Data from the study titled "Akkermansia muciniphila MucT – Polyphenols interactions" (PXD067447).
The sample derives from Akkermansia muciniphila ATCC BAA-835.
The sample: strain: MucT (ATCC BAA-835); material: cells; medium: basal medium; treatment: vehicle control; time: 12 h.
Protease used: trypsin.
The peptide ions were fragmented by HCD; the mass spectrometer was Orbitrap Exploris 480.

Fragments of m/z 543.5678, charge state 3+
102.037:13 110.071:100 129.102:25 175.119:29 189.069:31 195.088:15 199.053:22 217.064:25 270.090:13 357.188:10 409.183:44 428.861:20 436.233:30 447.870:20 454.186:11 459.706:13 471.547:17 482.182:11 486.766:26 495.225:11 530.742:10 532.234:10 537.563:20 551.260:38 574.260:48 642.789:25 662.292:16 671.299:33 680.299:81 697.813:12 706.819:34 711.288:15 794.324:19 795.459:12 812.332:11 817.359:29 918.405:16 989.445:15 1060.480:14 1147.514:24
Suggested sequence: [+26.0157]-CSAGHSAATHEDFNR, probability 85%; something unlisted, probability 15%
Modifications: an acetaldehyde adduct on the N-terminus
Error: +1.1 ppm
Bonds covered: 12 of 14
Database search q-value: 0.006
From protein: N-acetylglucosamine-6-phosphate deacetylase (Amuc_0948, B2UQP5)
Location: 190-204
Species: Akkermansia muciniphila
Measured neutral mass: 1627.682 Da
Order taken from the database: C1-S2, F13-N14
Identified fragments:
* 102.037 = a1
* 110.071 = immonium H
* 175.119 = y1
* 189.069 = a2
* 195.088 = int. GH
* 199.053 = b2-H2O
* 217.064 = b2
* 270.090 = b3-H2O
* 409.183 = y6²⁺
* 436.233 = y3
* 447.870 = y12³⁺
* 454.186 = a5
* 459.706 = y7²⁺
* 471.547 = y13³⁺
* 482.182 = b5
* 495.225 = y8²⁺
* 530.742 = y9²⁺
* 537.563 = parent-H2O³⁺
* 551.260 = y4
* 574.260 = y10²⁺
* 642.789 = y11²⁺
* 662.292 = y5-H2O
* 671.299 = y12²⁺
* 680.299 = y5
* 697.813 = y13-H2O²⁺
* 706.819 = y13²⁺
* 711.288 = b8
* 794.324 = b9-H2O
* 812.332 = b9
* 817.359 = y6
* 918.405 = y7
* 989.445 = y8
* 1060.480 = y9
* 1147.514 = y10